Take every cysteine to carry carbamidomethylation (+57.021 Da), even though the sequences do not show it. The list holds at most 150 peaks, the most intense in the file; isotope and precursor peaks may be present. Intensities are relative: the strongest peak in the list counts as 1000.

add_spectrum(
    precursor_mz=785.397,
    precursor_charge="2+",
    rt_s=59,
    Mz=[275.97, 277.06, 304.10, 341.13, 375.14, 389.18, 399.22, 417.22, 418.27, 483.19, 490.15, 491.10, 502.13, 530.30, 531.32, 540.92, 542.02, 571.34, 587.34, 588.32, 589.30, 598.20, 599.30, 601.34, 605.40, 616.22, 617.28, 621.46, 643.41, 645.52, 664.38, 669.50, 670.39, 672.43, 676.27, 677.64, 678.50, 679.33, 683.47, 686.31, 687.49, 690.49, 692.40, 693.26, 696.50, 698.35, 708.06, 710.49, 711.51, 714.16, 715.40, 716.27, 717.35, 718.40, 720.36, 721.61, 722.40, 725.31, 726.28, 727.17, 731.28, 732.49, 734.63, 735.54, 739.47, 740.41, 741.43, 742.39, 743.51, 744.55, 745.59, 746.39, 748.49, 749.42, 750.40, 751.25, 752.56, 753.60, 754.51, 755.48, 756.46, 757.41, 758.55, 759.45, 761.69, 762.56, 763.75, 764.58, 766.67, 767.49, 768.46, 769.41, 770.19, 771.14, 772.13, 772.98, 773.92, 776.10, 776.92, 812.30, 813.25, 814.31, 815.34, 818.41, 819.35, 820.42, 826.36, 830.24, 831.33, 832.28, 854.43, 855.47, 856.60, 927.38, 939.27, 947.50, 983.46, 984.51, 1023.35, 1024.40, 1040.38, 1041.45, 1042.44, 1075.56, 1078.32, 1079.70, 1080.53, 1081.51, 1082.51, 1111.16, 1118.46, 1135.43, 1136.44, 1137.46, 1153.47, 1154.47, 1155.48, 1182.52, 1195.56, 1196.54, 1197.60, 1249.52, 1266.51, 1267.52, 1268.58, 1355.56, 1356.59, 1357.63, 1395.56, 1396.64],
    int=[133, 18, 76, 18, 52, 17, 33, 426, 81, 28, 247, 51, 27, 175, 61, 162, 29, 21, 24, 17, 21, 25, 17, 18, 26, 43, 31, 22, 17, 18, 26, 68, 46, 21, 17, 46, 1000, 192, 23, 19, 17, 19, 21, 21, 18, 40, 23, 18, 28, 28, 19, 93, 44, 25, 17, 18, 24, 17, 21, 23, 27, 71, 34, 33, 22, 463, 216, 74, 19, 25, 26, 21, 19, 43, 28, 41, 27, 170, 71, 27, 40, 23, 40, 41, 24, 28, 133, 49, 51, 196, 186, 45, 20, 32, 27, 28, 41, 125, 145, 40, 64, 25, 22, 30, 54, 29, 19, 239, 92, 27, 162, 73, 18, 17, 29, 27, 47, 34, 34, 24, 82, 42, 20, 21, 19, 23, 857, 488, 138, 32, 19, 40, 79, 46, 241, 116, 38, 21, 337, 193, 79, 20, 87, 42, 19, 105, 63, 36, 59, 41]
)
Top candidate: TLCDPENPIILER
ID confidence: 99%
Modifications: only the fixed ones
Calculated monoisotopic mass: 1568.7868 Da
Share of listed intensity explained: 64%
Bond coverage: 10 of 12
Precursor neutral mass: 1568.779 Da
Residues whose order the peaks leave open: T1-L2, P8-I9
Peak labels: 304.10 [y2], 417.22 [y3], 530.30 [y4], 740.41 [y6], 854.43 [y7], 983.46 [y8], 1080.53 [y9], 540.92 [y9^2], 1195.56 [y10], 1355.56 [y11], 678.50 [y11^2], 375.14 [b3], 490.15 [b4], 716.27 [b6], 830.24 [b7], 1040.38 [b9], 1153.47 [b10], 1266.51 [b11], 1395.56 [b12], 399.22 [y3-18], 722.40 [y6-18], 812.30 [b7-18], 813.25 [b7-17], 1023.35 [b9-17], 1135.43 [b10-18], 1136.44 [b10-17], 1249.52 [b11-17], 776.10 [parent-18^2], 418.27 [y3 13C], 491.10 [b4 13C], 531.32 [y4 13C], 717.35 [b6 13C], 741.43 [y6 13C], 814.31 [b7-17 13C], 831.33 [b7 13C], 855.47 [y7 13C], 984.51 [y8 13C], 1024.40 [b9-17 13C], 1041.45 [b9 13C], 1081.51 [y9 13C], 1137.46 [b10-17 13C], 1154.47 [b10 13C], 1196.54 [y10 13C], 1267.52 [b11 13C], 1356.59 [y11 13C], 1396.64 [b12 13C]

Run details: The study profiles the proteome of Salmonella enterica serovar Typhimurium cells infected with the giant phage SPN3US. It compares them with an uninfected culture at 20 minutes post infection. Each sample's gel lane was cut into six slices that were analysed separately. Enzyme: trypsin. Instrument used: LTQ Orbitrap Velos. Fragment m/z values are accurate only to about 0.5.